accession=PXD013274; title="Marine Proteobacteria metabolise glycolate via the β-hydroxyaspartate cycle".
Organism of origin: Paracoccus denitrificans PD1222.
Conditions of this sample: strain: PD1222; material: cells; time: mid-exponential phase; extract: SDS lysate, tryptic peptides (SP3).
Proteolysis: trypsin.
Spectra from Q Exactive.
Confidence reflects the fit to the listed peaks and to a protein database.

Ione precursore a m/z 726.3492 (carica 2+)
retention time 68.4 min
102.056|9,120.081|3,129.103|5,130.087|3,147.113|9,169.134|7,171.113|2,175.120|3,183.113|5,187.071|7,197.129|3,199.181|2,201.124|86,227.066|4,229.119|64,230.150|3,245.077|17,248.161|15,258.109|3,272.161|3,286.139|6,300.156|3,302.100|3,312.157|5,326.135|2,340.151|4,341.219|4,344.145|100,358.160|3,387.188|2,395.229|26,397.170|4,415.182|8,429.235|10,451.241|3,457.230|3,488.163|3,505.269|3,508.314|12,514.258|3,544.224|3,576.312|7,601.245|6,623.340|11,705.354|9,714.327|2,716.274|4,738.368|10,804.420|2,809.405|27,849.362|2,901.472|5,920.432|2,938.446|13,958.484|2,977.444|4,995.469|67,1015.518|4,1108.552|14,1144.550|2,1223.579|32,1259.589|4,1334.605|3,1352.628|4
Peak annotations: 147.113 y1, 248.161 y2, 395.229 y3, 508.314 y4, 623.340 y5, 738.368 y6, 809.405 y7, 938.446 y8, 995.469 y9, 1108.552 y10, 1223.579 y11, 1352.628 y12, 229.119 b2, 344.145 b3, 457.230 b4, 714.327 b7, 129.103 y1-H2O, 130.087 y1-NH3, 230.150 y2-H2O, 920.432 y8-H2O, 1334.605 y12-H2O, 326.135 b3-H2O, 201.124 a2, 429.235 a4, 171.113 internal-LG, 187.071 internal-GE, 227.066 internal-ED-H2O, 245.077 internal-ED, 258.109 internal-GEA, 286.139 internal-DLG, 300.156 internal-LGE, 302.100 internal-ADD, 340.151 internal-EDL-H2O, 358.160 internal-EDL, 415.182 internal-EDLG, 102.056 E immonium, 120.081 F immonium
Proposed peptide: VEDLGEADDIFTK
How sure: 0.99
Elemental formula: C63H98N14O25 | Explained intensity: 85% | Protein match: DNA gyrase subunit B (gyrB, A1AZ36) | Position in protein: 775-787 | Residues the ladder does not order: none